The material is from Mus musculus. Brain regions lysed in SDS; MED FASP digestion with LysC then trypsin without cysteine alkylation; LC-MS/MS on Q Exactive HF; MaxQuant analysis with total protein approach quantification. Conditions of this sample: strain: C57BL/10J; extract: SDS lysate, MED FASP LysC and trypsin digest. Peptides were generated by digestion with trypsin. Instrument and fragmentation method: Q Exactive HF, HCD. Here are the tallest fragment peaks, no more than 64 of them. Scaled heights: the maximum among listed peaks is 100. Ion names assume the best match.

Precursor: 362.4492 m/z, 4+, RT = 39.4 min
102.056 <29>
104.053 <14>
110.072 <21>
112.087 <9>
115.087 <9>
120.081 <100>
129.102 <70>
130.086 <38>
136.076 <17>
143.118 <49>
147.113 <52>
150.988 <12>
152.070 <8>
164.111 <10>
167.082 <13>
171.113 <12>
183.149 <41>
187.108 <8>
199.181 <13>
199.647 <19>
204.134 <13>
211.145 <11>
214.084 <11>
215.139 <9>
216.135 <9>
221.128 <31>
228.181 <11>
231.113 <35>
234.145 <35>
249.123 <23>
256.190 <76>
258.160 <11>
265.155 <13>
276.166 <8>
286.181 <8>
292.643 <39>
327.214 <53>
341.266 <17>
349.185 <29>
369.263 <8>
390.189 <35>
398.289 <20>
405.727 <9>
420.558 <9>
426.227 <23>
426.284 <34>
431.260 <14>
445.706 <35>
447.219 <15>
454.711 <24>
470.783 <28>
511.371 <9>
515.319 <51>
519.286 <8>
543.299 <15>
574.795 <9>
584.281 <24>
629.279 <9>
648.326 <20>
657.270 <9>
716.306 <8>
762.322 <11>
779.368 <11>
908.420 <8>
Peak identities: y1 at 147.113, y2 at 234.145, y4 at 519.286, y5 at 648.326, y6 at 779.368, y6(2+) at 390.189, y7 at 908.420, y7(2+) at 454.711, y10(3+) at 426.227, b2 at 171.113, b3 at 327.214, b3(2+) at 164.111, b4 at 426.284, y1-18 at 129.102, y1-17 at 130.086, y2-18 at 216.135, y7-18(2+) at 445.706, a2 at 143.118, a4 at 398.289, internal LRV at 369.263, immonium E at 102.056, immonium M at 104.053, immonium R-17 at 112.087
Suggested sequence: GLRVIEMERESK (0.99)
Chemical formula: C60H107N19O20S; Mass error: +1.1 ppm; Intensity explained: 42%; Backbone bonds with an ion: 9 of 11; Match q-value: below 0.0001; Protein: Cytoskeleton-associated protein 5 (Ckap5, A2AGT5); Protein positions: 1883-1894; Taxon: Mus musculus; Neutral mass: 1445.768 Da